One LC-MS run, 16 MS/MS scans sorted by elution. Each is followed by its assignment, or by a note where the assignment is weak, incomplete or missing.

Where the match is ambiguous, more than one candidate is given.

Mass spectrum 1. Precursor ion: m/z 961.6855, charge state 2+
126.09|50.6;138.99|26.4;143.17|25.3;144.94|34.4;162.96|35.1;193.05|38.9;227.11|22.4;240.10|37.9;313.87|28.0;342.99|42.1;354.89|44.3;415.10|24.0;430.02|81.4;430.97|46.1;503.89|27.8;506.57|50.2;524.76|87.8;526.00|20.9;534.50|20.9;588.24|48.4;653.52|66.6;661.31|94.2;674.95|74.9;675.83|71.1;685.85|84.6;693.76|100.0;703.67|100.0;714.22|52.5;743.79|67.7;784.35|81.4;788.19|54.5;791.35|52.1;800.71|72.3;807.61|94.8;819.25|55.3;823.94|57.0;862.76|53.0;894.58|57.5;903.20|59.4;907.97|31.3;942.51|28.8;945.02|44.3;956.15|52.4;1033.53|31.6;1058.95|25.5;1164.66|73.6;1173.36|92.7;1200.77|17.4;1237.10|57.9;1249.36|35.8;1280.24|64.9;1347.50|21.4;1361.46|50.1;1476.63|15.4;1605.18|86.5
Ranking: no reliable match
Measured neutral mass: 1921.356 Da

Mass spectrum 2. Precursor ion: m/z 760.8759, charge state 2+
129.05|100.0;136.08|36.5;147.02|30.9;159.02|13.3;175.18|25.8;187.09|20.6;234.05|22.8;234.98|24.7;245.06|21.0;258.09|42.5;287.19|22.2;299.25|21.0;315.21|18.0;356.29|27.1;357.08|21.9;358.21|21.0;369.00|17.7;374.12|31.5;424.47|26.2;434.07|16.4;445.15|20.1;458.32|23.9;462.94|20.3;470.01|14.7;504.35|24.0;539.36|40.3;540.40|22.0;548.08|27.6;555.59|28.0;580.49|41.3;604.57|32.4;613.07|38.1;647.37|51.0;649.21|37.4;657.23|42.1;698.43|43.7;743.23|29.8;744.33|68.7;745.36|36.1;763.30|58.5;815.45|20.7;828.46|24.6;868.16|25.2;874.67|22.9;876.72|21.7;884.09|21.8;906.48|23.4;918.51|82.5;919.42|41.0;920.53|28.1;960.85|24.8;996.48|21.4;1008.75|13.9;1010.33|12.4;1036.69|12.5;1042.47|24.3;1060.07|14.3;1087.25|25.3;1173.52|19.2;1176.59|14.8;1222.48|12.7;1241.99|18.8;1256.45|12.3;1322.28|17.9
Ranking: unassigned
Measured neutral mass: 1519.737 Da

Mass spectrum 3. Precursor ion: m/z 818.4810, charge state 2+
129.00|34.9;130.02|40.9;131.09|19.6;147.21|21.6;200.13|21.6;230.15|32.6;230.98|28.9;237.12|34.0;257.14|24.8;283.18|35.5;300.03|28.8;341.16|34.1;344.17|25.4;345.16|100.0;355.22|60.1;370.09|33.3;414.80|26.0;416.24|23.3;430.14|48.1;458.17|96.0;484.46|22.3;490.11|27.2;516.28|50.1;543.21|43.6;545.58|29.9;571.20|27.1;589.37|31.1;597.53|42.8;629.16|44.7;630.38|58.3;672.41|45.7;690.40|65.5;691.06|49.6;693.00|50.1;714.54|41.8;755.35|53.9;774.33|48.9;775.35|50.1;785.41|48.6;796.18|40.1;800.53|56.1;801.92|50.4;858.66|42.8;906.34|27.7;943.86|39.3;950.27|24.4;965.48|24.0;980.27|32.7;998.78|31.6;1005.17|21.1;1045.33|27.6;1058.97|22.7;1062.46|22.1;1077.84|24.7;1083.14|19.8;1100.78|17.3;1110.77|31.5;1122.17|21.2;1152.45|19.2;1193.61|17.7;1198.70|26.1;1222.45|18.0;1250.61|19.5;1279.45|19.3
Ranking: unassigned
Measured neutral mass: 1634.947 Da

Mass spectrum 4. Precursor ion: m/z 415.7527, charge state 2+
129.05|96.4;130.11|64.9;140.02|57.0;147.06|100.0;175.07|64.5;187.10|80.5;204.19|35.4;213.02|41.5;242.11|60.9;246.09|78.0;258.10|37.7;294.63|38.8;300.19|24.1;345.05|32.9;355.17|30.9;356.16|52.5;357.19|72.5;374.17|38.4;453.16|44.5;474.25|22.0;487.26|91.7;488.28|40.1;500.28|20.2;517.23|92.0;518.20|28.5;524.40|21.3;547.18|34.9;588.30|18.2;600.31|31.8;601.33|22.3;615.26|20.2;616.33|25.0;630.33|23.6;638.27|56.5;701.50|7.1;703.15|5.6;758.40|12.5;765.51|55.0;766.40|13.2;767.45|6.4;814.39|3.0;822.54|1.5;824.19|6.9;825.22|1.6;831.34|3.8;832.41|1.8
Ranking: {"ETLLQVK": "good"}
Measured neutral mass: 829.491 Da | Order not fixed by the main ion series: none
Peak assignments: 129.05: y1-H2O; 147.06: y1; 213.02: b2-H2O; 246.09: y2; 356.16: y3-H2O; 374.17: y3; 487.26: y4; 488.28: y4+i; 600.31: y5; 701.50: y6

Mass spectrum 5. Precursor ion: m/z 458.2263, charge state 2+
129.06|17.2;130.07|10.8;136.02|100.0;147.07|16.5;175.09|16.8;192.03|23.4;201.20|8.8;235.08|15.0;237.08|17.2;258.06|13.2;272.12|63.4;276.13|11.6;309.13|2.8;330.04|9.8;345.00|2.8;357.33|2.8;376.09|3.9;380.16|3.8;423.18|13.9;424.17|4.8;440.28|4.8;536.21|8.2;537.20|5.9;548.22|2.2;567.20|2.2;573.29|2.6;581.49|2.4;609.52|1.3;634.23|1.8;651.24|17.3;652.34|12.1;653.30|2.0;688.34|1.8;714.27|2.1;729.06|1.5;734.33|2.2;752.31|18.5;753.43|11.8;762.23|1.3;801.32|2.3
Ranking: {"YTDLFEK": "firm"}
Measured neutral mass: 914.438 Da | Order not fixed by the main ion series: none
Peak assignments: 129.06: y1-H2O; 147.07: y1; 237.08: a2; 258.06: y2-H2O; 276.13: y2; 380.16: b3; 423.18: y3; 424.17: y3+i; 536.21: y4; 634.23: y5-NH3; 651.24: y5; 734.33: y6-H2O; 752.31: y6

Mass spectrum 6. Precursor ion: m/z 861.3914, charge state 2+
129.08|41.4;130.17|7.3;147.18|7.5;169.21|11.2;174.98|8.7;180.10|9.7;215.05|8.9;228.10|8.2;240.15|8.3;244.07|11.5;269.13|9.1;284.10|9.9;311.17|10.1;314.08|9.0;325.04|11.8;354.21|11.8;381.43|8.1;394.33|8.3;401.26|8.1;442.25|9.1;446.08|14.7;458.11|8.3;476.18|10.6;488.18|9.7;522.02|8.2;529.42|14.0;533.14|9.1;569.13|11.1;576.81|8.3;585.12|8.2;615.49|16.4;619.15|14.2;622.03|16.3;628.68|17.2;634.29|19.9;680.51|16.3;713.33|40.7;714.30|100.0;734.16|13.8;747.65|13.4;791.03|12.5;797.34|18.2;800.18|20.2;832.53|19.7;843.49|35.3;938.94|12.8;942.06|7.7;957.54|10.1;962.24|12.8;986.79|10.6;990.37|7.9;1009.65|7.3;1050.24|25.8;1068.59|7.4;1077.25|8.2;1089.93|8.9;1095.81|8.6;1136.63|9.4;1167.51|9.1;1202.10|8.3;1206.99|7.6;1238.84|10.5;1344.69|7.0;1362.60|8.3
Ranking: not identified
Measured neutral mass: 1720.768 Da

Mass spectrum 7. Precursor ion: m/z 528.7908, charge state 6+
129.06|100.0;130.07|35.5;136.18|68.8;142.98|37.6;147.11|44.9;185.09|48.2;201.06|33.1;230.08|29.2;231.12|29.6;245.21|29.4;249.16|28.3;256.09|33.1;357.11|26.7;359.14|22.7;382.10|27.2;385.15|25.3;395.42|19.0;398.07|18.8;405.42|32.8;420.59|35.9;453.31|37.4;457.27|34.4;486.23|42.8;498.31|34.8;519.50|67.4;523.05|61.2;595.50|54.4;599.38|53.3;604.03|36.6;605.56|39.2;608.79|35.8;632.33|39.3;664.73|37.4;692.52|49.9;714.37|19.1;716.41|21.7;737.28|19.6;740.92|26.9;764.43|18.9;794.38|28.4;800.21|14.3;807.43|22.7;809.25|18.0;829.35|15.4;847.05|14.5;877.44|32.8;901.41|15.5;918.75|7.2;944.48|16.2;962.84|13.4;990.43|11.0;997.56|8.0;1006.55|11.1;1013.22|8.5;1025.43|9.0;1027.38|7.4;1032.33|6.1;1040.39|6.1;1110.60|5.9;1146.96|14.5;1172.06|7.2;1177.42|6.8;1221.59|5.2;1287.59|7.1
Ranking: unassigned
Measured neutral mass: 3166.701 Da

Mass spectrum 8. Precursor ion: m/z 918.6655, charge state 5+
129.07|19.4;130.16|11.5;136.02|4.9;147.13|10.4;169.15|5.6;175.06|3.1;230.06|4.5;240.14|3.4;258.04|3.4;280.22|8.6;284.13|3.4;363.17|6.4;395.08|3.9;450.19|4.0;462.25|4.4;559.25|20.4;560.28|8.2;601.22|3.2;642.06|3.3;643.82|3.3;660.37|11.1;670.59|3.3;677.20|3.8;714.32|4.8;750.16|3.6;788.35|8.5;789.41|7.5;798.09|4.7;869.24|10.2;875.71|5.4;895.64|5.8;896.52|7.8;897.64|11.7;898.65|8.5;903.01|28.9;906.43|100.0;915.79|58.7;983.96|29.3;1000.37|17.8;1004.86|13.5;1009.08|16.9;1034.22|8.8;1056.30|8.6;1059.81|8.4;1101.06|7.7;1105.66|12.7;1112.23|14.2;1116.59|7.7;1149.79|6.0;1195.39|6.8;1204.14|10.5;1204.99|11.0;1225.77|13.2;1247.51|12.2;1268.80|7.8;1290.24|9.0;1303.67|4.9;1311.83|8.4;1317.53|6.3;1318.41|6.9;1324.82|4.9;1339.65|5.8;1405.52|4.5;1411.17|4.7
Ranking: none found
Measured neutral mass: 4588.291 Da

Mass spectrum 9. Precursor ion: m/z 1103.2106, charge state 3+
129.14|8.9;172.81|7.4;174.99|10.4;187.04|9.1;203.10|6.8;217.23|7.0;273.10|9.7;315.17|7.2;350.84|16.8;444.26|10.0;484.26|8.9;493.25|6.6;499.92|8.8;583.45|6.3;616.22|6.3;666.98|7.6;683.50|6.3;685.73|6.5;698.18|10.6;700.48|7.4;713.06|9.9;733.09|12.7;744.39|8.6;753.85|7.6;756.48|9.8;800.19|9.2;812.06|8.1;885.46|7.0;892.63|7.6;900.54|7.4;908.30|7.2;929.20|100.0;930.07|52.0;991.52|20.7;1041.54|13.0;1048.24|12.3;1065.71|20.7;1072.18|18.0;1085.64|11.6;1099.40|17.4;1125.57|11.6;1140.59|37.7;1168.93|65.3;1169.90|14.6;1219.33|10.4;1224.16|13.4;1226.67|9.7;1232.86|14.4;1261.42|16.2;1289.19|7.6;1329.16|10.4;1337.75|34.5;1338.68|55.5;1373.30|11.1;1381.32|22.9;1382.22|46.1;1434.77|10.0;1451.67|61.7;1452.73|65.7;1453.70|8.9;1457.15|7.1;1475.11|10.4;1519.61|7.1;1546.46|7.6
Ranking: not identified
Measured neutral mass: 3306.610 Da

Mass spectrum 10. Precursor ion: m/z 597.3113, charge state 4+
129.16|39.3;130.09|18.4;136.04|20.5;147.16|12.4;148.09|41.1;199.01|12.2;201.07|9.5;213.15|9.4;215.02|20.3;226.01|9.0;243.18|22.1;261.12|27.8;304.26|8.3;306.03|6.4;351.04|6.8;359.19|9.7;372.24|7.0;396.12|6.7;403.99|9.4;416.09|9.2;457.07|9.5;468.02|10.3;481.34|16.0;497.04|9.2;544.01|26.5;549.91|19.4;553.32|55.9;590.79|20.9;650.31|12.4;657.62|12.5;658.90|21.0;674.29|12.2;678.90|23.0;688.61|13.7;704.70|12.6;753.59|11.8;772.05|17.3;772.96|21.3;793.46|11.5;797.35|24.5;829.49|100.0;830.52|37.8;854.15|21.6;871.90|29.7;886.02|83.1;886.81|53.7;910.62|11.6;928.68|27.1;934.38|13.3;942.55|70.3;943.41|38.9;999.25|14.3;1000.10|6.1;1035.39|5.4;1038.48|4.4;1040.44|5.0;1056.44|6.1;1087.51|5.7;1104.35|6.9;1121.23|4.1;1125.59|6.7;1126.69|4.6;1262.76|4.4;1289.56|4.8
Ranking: unidentified
Measured neutral mass: 2385.216 Da

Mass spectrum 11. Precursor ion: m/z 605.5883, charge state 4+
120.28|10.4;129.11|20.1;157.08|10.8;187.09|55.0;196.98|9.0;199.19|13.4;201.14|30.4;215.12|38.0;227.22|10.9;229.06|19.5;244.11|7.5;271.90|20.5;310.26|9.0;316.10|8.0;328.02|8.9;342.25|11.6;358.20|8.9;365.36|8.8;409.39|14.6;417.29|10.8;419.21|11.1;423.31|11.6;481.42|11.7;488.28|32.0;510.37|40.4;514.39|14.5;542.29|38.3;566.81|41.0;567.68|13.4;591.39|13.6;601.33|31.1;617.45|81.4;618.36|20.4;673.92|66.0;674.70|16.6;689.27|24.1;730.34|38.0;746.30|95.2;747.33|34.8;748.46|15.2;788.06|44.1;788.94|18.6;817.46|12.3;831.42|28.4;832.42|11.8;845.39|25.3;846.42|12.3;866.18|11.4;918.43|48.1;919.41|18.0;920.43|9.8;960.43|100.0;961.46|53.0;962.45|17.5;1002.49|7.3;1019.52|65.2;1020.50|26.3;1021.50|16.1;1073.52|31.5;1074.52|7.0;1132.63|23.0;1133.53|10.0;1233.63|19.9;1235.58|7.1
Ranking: {"NSRIAFGVDLLTLTSTEIANRK": "firm"}
Measured neutral mass: 2418.324 Da | Order not fixed by the main ion series: N1-R3, I4-A5, N20-K22
Peak assignments: 129.11: y1-H2O; 271.90: b5(2+); 358.20: b3; 417.29: y3; 423.31: b8(2+); 488.28: y4; 510.37: y9(2+); 542.29: b5; 566.81: y10(2+); 601.33: y5; 617.45: y11(2+); 673.92: y12(2+); 689.27: b6; 730.34: y6; 746.30: b7; 747.33: b7+i; 788.06: y14(2+); 817.46: a8; 831.42: y7; 832.42: y7+i; 845.39: b8 or b16(2+); 866.18: y16(2+); 918.43: y8; 919.41: y8+i; 960.43: b9; 961.46: b9+i; 1019.52: y9; 1020.50: y9+i; 1073.52: b10; 1074.52: b10+i; 1132.63: y10; 1133.53: y10+i; 1233.63: y11

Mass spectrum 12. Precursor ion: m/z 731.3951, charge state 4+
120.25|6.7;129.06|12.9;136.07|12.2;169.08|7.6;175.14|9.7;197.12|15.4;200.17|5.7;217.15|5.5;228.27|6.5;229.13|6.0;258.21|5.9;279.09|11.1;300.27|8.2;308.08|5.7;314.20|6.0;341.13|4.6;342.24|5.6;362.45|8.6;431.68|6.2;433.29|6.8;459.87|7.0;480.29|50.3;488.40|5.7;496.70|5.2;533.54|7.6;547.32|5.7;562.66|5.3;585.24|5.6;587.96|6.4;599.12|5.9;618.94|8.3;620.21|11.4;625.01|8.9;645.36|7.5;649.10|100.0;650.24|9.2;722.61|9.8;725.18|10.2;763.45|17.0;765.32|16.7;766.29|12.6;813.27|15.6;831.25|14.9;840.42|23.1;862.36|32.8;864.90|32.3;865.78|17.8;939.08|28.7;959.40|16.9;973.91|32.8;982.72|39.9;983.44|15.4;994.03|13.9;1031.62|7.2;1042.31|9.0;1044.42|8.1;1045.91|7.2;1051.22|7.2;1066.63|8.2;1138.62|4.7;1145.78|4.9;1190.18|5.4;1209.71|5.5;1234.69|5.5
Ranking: {"LYRPPPVLDALGRVISESPPDQFEAR": "firm"}
Measured neutral mass: 2921.551 Da | Order not fixed by the main ion series: L1-R3, P6-L8, A10-R13, V14-I15, S16-E17, D21-A25
Peak assignments: 120.25: immonium F; 136.07: immonium Y; 175.14: y1; 217.15: b3(2+); 314.20: b5(2+); 431.68: y7(2+); 433.29: b3; 480.29: y8(2+); 625.01: y17(3+); 725.18: b13(2+); 765.32: y6; 831.25: b15(2+); 862.36: y7; 939.08: b17(2+); 959.40: y8; 973.91: b18-H2O(2+) or b18-NH3(2+); 982.72: b18(2+); 994.03: y18(2+)

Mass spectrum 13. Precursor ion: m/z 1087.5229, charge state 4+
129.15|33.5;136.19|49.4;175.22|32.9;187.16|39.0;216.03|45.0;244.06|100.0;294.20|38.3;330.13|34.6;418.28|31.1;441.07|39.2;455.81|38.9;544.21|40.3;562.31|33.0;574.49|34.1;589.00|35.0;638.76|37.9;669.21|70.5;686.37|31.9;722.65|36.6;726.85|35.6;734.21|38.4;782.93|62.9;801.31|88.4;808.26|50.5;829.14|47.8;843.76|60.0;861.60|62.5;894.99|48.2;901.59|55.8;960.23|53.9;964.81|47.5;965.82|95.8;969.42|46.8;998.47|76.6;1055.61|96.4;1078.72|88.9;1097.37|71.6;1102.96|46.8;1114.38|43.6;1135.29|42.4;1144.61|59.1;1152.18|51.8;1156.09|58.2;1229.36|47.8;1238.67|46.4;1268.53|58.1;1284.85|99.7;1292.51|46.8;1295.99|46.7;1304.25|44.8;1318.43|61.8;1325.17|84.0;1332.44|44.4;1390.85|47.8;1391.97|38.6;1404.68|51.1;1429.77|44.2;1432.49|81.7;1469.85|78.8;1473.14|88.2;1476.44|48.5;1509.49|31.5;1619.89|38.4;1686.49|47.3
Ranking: no peptide assigned
Measured neutral mass: 4346.062 Da

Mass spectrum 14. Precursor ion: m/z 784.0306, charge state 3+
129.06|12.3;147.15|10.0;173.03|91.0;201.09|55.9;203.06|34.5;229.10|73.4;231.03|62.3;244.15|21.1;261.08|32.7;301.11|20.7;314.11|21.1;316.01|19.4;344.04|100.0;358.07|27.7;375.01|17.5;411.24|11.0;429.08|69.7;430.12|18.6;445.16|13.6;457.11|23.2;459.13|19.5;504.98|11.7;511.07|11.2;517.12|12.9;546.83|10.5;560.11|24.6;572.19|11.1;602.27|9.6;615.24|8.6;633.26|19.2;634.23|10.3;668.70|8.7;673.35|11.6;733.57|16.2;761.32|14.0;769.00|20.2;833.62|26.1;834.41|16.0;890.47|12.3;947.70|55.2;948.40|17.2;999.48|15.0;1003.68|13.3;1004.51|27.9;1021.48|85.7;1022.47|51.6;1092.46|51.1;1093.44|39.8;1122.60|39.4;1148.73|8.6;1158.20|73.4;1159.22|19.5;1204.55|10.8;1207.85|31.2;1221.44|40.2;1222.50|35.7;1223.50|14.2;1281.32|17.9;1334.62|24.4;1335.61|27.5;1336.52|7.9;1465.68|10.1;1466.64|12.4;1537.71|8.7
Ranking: {"(ac)-ADDIDIEAMLEAPYQKDENK": "firm"}
Measured neutral mass: 2349.070 Da | Order not fixed by the main ion series: A1-D2, P13-Y14, K16-E18
Peak assignments: 129.06: y1-H2O; 147.15: y1; 201.09: a2; 229.10: b2; 244.15: y2-NH3 or y4-H2O(2+); 261.08: y2; 316.01: a3; 344.04: b3; 457.11: b4; 546.83: y9(2+); 572.19: b5; 602.27: y10-H2O(2+); 615.24: y5-H2O; 633.26: y5; 634.23: y5+i; 733.57: y12(2+); 761.32: y6; 769.00: y13(2+); 833.62: y14(2+); 947.70: y16(2+); 1021.48: y8; 1022.47: y8+i; 1092.46: y9; 1093.44: y9+i; 1221.44: y10; 1222.50: y10+i; 1334.62: y11; 1465.68: y12

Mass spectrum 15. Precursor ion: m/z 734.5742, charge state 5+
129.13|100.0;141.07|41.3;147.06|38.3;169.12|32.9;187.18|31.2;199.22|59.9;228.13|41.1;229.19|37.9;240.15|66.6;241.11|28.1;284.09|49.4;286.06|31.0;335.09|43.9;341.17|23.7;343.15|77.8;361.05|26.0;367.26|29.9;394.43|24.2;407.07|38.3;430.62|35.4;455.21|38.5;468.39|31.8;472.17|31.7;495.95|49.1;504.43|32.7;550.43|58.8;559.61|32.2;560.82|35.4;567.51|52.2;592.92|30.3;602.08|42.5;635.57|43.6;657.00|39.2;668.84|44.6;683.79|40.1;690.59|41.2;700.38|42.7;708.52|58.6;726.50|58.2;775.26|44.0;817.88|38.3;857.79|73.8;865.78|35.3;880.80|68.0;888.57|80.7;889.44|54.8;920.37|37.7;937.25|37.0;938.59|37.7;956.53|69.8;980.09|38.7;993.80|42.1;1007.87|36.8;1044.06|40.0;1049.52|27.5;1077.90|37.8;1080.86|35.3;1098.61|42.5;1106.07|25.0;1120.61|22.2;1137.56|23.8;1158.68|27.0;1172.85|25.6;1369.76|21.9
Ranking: unknown
Measured neutral mass: 3667.835 Da

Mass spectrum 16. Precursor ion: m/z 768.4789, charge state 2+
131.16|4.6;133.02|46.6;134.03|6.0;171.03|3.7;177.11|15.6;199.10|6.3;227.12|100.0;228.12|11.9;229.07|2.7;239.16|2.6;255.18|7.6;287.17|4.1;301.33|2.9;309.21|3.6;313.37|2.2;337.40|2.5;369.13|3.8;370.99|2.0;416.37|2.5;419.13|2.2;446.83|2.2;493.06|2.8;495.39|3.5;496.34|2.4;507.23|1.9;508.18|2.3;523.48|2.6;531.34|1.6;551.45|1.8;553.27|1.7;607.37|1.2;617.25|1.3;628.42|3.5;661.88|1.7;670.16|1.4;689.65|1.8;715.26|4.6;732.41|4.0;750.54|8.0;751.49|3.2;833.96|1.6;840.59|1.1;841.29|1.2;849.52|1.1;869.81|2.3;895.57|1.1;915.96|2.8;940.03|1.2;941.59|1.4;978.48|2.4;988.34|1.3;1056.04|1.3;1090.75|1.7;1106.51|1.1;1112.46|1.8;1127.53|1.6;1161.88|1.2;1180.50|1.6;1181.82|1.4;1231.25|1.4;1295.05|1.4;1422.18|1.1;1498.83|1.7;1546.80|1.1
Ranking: not identified
Measured neutral mass: 1534.943 Da

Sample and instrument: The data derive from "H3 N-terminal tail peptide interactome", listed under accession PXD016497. The biological material was derived from Xenopus laevis. Experimental condition: material: egg extract; extract: biotinylated H3.3 N-terminal tail peptide pull-down, streptavidin beads. The protease used was trypsin. MS instrument: Orbitrap Fusion | fragmentation: HCD. Expect fragment mass errors of up to 0.5 m/z.